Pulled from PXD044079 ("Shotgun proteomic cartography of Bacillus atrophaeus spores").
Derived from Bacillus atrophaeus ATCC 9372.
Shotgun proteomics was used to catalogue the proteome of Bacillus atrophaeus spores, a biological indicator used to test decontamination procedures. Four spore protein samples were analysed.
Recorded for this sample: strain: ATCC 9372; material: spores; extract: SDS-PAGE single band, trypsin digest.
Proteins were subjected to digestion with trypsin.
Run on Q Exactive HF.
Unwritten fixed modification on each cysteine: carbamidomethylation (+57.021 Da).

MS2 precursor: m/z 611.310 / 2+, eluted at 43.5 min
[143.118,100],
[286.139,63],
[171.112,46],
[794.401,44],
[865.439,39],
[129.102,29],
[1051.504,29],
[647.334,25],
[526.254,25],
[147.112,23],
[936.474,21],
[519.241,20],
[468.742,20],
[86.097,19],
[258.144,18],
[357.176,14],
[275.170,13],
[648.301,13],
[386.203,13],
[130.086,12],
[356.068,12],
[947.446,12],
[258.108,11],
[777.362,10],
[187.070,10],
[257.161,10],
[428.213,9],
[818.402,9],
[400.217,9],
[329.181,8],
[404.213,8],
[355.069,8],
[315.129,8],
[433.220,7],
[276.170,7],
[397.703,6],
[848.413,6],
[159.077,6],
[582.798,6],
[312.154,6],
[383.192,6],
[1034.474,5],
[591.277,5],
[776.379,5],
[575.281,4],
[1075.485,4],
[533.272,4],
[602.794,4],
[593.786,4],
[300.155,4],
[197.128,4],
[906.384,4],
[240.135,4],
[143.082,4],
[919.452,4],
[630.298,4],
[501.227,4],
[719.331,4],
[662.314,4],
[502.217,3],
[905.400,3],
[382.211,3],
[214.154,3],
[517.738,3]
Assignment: GLDAAFKDEQK
Probability: 0.99
Mods: none | Intensity explained: 86% | Backbone bonds with an ion: 10 of 10 | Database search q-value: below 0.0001 | From protein: Electron carrier protein (BATR1942_02915, A0ABN3Z7X8) | Protein positions: 93-103 | Protein's organism: Bacillus atrophaeus | Neutral mass: 1220.605 Da
Fragment matches: [(86.097, "immonium L/I"), (129.102, "y1-H2O"), (130.086, "y1-NH3"), (143.082, "internal AA"), (143.118, "a2"), (147.112, "y1"), (159.077, "internal DA-CO"), (171.112, "b2"), (187.070, "internal DA"), (257.161, "y2-H2O"), (258.108, "internal EQ"), (258.144, "a3"), (275.170, "y2"), (276.170, "internal FK"), (286.139, "b3"), (300.155, "internal LDA"), (329.181, "a4"), (357.176, "b4"), (386.203, "y3-H2O"), (397.703, "y6^2+"), (400.217, "a5"), (404.213, "y3"), (428.213, "b5"), (433.220, "y7^2+"), (468.742, "y8^2+"), (501.227, "y4-H2O"), (502.217, "y4-NH3"), (517.738, "y9-NH3^2+"), (519.241, "y4"), (526.254, "y9^2+"), (575.281, "b6"), (582.798, "y10^2+"), (602.794, "p-NH3^2+"), (647.334, "y5"), (794.401, "y6"), (818.402, "b8"), (848.413, "y7-NH3"), (865.439, "y7"), (919.452, "y8-NH3"), (936.474, "y8"), (947.446, "b9"), (1034.474, "y9-NH3"), (1051.504, "y9")]